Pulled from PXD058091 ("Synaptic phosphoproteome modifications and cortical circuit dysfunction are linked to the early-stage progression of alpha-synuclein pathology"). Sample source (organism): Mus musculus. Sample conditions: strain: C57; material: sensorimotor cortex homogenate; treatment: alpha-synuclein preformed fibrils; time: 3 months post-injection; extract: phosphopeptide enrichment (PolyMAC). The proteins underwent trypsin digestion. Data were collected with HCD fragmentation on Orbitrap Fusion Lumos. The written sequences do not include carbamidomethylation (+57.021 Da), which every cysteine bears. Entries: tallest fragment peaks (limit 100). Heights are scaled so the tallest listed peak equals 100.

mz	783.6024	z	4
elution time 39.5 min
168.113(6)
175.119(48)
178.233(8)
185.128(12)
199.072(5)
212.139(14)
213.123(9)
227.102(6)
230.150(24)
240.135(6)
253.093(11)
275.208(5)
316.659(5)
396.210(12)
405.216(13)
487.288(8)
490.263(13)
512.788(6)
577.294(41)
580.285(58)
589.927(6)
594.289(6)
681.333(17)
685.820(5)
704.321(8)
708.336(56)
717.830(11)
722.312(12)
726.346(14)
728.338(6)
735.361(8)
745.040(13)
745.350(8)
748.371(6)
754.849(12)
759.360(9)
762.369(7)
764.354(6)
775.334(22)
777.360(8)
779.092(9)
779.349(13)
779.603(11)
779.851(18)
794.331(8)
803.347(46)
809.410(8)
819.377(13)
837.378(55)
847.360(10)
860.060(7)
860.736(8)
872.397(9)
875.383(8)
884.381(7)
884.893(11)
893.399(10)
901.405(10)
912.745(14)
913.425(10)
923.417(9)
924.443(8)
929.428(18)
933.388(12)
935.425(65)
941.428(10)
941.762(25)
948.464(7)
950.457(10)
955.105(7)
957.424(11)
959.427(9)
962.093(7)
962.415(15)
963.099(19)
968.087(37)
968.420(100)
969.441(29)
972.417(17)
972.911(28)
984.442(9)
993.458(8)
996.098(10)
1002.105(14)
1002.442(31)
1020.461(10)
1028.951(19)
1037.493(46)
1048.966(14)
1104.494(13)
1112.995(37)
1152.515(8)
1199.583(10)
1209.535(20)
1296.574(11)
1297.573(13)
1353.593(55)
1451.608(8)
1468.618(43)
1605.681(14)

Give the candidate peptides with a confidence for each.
{"KTPEGRAS[+79.9663]PALGSGHHDGSGDSLEMSSLDR": 0.98}

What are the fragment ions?
175.119 [y1]; 185.128 [int. AL]; 212.139 [b2-H2O]; 213.123 [b2-NH3]; 227.102 [int. PE]; 230.150 [b2]; 253.093 [int. HD]; 405.216 [b8-H3PO4²⁺]; 490.263 [y4]; 577.294 [y5]; 708.336 [y6]; 754.849 [b15-H2O²⁺]; 779.092 [precursor-H2O⁴⁺]; 779.349 [precursor-NH3⁴⁺]; 779.603 [precursor-NH3⁴⁺+i]; 779.851 [precursor-NH3⁴⁺+2i]; 794.331 [y15-H2O²⁺]; 803.347 [y15²⁺]; 837.378 [y7]; 950.457 [y8]; 968.087 [y28³⁺]; 968.420 [y28³⁺+i]; 972.417 [y19²⁺]; 972.911 [y19²⁺+i]; 1020.461 [y9-NH3]; 1028.951 [y20²⁺]; 1037.493 [y9]; 1104.494 [y22-NH3²⁺]; 1112.995 [y22²⁺]; 1152.515 [y10]; 1209.535 [y11]; 1296.574 [y12]; 1297.573 [y12+i]; 1353.593 [y13]; 1451.608 [y28²⁺]; 1468.618 [y14]; 1605.681 [y15]

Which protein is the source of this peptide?
Mitochondrial import receptor subunit TOM70 (Tomm70, Q9CZW5), residues 87 to 116 (other genes whose proteins hold it: 1).

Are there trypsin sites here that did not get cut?
No cut occurred after K1 and R6, so the count is 2.